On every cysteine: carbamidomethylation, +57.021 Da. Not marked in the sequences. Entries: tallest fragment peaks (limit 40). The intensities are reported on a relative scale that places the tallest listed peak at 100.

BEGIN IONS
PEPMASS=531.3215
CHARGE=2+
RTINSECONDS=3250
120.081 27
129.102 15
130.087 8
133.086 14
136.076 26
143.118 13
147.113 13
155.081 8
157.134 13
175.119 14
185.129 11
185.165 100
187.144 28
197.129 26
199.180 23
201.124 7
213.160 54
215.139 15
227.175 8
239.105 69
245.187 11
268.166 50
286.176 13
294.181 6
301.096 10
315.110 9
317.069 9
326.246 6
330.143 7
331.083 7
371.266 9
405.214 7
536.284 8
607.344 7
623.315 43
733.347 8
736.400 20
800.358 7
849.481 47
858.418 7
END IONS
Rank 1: LVLISNQFK [0.99]
Molecular formula: C50H84N12O13
Monoisotopic mass: 1060.6281 Da
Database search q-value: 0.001
Source protein: Exportin-5 (XPO5, Q9HAV4)
Measured neutral mass: 1060.628 Da
Order not shown by the fragments: L1-V2, N6-Q7
Peak identities: 120.081 Imm-F, 129.102 y1-H2O, 130.087 y1-NH3, 147.113 y1, 185.165 a2, 199.180 internal-LI-CO, 201.124 internal-IS, 213.160 b2, 227.175 internal-LI, 294.181 y2, 326.246 b3, 330.143 internal-SNQ, 405.214 y3-NH3, 536.284 y4, 623.315 y5, 736.400 y6, 849.481 y7

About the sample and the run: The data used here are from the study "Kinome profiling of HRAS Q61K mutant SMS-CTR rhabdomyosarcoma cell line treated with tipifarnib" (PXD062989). The sample was taken from Homo sapiens. The sample: strain: SMS-CTR; material: rhabdomyosarcoma cell line; genotype: HRAS Q61K mutant; extract: multiplexed kinase inhibitor bead enrichment. Protein digestion was performed with trypsin. Instrument: Q Exactive HF, HCD.